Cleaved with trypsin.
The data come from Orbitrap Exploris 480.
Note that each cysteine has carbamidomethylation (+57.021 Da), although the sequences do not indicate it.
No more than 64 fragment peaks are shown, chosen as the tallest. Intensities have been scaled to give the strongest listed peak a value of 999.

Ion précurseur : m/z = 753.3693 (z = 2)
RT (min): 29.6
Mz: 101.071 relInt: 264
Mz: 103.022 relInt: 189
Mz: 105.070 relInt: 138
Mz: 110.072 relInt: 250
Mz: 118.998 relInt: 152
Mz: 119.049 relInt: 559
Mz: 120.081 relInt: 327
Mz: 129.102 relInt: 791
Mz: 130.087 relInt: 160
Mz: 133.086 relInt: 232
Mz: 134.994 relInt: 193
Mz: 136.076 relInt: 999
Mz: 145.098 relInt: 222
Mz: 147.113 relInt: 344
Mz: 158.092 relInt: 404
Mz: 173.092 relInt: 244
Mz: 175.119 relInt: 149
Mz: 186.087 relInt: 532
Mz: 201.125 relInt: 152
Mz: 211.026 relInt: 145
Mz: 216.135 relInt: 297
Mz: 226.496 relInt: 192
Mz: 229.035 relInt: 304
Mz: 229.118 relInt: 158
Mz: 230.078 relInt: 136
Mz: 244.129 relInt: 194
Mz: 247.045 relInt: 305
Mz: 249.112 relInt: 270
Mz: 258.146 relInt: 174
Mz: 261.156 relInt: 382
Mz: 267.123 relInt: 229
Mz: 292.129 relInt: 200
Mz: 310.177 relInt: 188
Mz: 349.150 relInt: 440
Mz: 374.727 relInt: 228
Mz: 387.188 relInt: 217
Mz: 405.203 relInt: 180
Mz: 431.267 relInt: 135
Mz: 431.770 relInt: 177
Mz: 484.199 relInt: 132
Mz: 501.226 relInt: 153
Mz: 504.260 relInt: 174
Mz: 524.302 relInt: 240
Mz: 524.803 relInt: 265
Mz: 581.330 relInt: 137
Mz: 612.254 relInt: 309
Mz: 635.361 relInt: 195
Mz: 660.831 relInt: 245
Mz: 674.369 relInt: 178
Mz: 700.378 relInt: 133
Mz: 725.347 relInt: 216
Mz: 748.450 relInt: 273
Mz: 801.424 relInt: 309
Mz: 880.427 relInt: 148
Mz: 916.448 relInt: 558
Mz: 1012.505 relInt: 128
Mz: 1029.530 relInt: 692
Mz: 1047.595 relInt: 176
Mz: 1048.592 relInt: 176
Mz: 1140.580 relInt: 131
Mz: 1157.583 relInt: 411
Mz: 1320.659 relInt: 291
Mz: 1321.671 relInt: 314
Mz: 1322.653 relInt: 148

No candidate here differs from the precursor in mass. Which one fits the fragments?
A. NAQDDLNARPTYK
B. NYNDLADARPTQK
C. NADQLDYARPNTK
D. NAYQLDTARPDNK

D: NAYQLDTARPDNK.

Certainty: firm
Interpreted peaks:
y1	147.113
y2	261.156
y6	700.378
y7	801.424
y8	916.448
y9	1029.530
y10	1157.583
y11	1320.659
y11++	660.831
b2	186.087
b3	349.150
y1-H2O	129.102
y1-NH3	130.087
y2-NH3	244.129
y9-NH3	1012.505
a2	158.092
Q immonium	101.071
Y immonium	136.076
y11 M+1	1321.671